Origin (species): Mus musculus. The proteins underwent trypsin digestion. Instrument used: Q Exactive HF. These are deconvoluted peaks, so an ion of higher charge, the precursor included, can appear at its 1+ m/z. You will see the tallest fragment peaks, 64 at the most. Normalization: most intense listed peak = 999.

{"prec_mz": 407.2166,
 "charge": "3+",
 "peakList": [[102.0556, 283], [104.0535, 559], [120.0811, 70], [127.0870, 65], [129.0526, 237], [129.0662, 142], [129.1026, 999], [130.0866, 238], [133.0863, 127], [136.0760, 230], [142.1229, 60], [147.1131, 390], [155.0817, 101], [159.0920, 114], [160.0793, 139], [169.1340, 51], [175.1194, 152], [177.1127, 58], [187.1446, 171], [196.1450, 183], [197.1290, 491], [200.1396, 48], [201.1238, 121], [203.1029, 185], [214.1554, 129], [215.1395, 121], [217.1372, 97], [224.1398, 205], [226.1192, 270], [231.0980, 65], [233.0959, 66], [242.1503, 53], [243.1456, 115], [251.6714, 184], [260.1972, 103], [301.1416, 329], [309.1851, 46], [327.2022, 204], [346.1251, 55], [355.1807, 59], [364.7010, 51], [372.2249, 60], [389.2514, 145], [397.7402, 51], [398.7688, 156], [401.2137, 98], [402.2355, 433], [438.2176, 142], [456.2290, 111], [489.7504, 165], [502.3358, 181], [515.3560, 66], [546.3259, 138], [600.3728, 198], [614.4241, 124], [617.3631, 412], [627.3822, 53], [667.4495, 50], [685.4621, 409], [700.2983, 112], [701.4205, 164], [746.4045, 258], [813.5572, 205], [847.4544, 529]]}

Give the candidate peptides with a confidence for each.
1) QLMTEDLNKK, confident, 99%

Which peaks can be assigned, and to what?
102.0556 immonium E, 104.0535 immonium M, 129.1026 y(1)-H2O, 130.0866 y(1)-NH3, 147.1131 y(1), 214.1554 a(2), 224.1398 b(2)-H2O, 242.1503 b(2), 251.6714 y(4)^2+, 309.1851 y(5)^2+, 346.1251 TED internal, 355.1807 b(3)-H2O, 364.7010 y(6)-H2O^2+, 372.2249 y(3)-NH3, 389.2514 y(3), 401.2137 prec-H2O^3+, 456.2290 b(4)-H2O, 489.7504 y(8)^2+, 502.3358 y(4), 617.3631 y(5), 700.2983 b(6)-H2O, 746.4045 y(6), 847.4544 y(7)